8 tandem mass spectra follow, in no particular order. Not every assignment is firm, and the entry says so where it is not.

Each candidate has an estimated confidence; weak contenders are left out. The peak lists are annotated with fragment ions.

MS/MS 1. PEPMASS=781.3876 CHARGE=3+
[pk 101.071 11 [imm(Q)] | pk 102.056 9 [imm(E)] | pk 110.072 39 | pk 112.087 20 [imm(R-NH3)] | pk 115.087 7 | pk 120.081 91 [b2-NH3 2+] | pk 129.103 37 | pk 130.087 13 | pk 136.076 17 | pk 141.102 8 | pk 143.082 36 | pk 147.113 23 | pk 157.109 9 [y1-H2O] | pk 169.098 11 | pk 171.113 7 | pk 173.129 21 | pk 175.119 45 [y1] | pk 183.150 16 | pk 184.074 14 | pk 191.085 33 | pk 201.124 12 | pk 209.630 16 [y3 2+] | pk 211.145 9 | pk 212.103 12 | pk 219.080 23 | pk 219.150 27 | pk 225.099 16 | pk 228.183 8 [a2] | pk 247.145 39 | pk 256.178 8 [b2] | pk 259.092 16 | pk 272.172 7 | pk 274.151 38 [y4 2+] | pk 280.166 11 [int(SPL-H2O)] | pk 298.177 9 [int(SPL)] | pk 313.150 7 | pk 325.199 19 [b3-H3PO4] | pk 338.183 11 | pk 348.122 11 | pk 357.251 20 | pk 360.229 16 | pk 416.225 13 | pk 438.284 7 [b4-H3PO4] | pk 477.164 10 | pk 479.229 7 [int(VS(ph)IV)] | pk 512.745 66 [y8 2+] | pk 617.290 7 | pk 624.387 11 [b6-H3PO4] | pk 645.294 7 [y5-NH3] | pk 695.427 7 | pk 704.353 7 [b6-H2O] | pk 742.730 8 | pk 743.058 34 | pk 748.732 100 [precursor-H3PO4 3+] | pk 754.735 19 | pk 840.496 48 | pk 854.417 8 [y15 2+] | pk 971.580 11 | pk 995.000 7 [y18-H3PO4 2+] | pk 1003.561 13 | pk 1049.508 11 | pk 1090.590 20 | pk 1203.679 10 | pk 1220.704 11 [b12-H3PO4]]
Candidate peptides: {"RVS(ph)IVSPLSLADSFQDESRR": 0.90}

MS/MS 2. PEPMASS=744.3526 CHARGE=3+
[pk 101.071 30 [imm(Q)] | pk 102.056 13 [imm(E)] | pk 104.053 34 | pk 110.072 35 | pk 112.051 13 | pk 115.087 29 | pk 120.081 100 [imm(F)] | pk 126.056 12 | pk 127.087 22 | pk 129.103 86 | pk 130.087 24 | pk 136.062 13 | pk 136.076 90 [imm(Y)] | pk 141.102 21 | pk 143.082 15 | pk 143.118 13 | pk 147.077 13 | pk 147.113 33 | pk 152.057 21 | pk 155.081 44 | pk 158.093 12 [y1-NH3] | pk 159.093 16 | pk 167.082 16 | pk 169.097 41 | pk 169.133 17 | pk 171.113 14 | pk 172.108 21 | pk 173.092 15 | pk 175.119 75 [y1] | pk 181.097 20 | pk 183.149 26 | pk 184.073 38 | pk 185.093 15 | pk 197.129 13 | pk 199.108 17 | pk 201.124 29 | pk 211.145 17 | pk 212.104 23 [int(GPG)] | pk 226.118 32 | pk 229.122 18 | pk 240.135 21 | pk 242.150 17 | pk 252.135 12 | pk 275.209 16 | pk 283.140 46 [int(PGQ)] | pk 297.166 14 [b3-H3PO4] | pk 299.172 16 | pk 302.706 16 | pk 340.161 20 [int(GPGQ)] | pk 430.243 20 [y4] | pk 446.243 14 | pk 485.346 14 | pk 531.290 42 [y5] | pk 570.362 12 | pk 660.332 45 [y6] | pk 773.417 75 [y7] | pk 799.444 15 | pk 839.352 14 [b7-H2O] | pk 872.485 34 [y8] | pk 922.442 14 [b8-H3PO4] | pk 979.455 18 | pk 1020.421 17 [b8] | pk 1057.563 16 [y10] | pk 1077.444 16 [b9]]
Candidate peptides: {"RGT(ph)FDSLYGPGQVIETGPTR": 0.55, "RGTFDS(ph)LYGPGQVIETGPTR": 0.40}
Localization is not certain.

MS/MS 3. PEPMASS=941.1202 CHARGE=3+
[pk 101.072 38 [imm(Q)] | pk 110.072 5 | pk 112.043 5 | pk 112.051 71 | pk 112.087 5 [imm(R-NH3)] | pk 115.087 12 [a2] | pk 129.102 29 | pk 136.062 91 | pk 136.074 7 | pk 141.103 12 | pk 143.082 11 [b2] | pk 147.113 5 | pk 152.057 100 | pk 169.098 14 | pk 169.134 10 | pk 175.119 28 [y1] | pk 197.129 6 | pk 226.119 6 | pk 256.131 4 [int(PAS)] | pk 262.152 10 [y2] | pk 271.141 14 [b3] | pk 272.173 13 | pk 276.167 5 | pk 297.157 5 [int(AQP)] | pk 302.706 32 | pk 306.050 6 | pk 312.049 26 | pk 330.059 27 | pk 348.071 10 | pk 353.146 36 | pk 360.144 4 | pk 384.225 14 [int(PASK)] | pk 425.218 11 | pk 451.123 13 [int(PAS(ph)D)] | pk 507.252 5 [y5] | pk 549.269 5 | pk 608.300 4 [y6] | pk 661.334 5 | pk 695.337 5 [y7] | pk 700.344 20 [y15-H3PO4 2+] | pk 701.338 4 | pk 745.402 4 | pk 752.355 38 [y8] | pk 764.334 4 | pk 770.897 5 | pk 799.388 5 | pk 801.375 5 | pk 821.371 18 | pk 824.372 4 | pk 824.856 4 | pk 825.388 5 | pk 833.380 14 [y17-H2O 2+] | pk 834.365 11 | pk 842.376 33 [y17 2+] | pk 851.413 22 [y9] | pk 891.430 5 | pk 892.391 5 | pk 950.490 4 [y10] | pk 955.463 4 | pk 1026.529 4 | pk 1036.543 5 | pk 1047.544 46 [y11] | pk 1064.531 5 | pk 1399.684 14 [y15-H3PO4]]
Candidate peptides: {"AAQPASKPVSNSSVPAS(ph)DPVVGSTGTSSR": 0.85}

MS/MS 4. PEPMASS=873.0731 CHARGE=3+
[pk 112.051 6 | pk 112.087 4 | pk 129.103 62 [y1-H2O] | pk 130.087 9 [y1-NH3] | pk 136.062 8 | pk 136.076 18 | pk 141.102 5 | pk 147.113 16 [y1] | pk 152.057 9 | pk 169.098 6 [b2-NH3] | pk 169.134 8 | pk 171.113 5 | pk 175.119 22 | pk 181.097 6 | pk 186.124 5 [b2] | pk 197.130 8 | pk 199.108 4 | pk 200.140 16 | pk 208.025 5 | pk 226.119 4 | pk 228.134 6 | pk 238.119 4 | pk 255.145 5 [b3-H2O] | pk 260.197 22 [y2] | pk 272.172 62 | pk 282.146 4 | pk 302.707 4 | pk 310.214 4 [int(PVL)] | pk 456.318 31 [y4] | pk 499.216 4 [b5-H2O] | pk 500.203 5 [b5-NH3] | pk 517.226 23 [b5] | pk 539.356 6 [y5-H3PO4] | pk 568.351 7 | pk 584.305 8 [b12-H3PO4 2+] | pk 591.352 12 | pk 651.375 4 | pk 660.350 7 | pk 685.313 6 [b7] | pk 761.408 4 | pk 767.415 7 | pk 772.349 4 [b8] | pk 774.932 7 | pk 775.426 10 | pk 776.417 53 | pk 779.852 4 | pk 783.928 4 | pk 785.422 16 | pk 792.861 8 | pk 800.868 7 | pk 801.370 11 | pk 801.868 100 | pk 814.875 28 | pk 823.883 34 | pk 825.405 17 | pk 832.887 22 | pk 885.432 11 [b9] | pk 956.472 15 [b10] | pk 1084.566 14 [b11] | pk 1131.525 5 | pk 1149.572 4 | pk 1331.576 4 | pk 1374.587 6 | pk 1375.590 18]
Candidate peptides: {"KGSEDPASLAKT(ph)PTTEEAST(ph)PVLK": 0.70, "KGSEDPASLAKT(ph)PTT(ph)EEASTPVLK": 0.10, "KGSEDPASLAKT(ph)PTTEEAS(ph)TPVLK": 0.05}
Localization is not certain.

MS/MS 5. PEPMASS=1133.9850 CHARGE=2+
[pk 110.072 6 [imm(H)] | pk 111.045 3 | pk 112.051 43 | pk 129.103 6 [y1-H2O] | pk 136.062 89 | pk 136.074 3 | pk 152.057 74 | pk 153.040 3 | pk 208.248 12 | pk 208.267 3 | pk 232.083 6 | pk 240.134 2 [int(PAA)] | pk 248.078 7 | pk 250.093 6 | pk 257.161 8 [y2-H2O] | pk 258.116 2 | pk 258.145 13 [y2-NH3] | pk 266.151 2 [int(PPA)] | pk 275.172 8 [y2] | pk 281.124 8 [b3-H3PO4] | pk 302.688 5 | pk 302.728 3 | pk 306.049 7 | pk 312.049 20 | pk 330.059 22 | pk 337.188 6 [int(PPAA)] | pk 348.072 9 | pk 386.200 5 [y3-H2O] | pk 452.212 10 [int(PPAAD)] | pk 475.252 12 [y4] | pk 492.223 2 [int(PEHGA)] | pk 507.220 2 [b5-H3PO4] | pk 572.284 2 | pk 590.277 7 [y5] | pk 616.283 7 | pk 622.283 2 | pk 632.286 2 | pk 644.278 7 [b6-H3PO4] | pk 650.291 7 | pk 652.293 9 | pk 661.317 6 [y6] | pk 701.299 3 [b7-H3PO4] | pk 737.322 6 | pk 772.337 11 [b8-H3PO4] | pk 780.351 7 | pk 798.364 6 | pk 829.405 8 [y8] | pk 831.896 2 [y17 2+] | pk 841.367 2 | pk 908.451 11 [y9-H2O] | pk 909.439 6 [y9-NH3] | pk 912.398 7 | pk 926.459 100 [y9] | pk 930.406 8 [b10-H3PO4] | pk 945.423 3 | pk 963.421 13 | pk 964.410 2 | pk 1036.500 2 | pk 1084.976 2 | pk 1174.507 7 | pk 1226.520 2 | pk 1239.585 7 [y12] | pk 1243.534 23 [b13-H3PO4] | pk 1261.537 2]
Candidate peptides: {"S(ph)PNPEHGASAPTDPPAADAEQK": 0.98}

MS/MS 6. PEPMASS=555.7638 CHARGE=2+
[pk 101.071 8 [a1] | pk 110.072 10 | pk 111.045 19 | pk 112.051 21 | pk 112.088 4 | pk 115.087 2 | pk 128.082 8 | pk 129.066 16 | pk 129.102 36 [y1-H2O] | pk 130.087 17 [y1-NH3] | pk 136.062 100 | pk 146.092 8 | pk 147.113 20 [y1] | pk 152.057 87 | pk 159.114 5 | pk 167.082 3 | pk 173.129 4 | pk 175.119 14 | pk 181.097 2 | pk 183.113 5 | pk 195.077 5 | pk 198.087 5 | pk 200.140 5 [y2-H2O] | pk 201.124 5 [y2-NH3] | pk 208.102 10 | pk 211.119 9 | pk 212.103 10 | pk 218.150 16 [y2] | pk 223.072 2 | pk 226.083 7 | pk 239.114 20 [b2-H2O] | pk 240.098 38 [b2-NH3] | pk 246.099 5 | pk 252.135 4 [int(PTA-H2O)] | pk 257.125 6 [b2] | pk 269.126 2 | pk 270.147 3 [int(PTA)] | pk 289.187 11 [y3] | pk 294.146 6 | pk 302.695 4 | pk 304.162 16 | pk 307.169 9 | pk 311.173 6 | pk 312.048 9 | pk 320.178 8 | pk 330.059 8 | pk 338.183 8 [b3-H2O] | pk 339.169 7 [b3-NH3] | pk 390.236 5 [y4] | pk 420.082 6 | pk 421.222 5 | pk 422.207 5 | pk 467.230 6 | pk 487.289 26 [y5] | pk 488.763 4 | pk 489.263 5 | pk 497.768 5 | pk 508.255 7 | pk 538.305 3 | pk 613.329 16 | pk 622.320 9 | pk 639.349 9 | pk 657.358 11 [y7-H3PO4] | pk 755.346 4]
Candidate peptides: {"QQVTS(ph)PTAAK": 0.55, "QQVT(ph)SPTAAK": 0.45}
Localization is not certain.

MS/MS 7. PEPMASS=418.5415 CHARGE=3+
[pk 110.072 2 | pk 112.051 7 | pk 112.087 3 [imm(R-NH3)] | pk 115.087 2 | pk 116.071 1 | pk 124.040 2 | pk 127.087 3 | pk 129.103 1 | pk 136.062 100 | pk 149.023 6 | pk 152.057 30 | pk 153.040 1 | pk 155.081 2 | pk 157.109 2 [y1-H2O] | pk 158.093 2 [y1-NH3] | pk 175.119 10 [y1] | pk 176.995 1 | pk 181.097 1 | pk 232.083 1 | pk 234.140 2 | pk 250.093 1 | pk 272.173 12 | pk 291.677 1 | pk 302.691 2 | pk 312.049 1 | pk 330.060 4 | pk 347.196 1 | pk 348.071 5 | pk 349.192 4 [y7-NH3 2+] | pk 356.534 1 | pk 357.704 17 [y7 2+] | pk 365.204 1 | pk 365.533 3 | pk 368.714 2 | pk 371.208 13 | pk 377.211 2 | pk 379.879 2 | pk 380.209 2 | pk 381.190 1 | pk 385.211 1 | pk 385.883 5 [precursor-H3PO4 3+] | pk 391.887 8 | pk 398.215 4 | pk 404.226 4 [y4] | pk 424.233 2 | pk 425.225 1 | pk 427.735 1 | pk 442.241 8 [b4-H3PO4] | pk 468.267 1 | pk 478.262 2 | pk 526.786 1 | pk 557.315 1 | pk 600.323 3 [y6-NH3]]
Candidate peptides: {"RTTT(ph)PGRGTAR": 0.50, "RT(ph)TTPGRGTAR": 0.25, "RTT(ph)TPGRGTAR": 0.15}
Localization is not certain.

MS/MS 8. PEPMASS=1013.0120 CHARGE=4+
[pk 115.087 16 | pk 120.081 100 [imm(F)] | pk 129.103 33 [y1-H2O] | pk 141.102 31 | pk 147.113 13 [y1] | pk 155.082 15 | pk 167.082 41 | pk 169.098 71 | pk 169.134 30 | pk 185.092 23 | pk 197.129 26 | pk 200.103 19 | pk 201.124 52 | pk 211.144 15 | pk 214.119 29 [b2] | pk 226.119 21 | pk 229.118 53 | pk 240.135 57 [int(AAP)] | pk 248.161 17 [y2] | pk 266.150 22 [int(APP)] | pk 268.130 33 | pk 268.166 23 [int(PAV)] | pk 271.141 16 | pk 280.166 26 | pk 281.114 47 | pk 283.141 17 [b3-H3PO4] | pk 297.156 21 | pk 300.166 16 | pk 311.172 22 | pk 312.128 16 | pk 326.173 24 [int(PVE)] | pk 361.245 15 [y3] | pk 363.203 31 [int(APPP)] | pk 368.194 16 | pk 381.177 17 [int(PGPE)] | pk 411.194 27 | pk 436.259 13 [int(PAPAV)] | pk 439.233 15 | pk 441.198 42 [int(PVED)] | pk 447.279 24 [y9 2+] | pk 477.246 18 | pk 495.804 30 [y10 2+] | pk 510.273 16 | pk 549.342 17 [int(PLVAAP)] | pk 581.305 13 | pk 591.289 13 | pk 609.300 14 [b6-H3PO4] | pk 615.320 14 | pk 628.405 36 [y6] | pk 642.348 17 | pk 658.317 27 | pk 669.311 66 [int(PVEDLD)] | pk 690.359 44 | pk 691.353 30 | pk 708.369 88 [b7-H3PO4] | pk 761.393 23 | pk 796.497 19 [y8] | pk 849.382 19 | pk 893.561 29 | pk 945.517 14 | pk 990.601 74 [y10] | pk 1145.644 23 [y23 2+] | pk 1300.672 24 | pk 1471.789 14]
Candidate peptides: {"VNS(ph)QPTVPVEDLDPSTPGPEPFSHPLVAAPPPAPAVITK": 0.65, "VNSQPT(ph)VPVEDLDPSTPGPEPFSHPLVAAPPPAPAVITK": 0.10, "VNSQPTVPVEDLDPST(ph)PGPEPFSHPLVAAPPPAPAVITK": 0.10}
Localization is not certain.

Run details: The sample comes from Neurospora crassa. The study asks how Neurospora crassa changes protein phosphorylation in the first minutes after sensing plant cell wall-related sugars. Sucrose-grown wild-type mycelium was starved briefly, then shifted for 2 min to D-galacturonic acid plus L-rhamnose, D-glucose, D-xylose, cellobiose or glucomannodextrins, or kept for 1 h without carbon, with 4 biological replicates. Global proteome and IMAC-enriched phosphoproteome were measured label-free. Sample details: strain: FGSC 2489; genotype: wild type; medium: Vogel's salts, pre-grown on 2% sucrose; treatment: glucomannodextrins; dose: 2 mM; time: 2 minute; extract: IMAC phosphopeptide enrichment. enzyme=trypsin. The spectra were recorded on Q Exactive.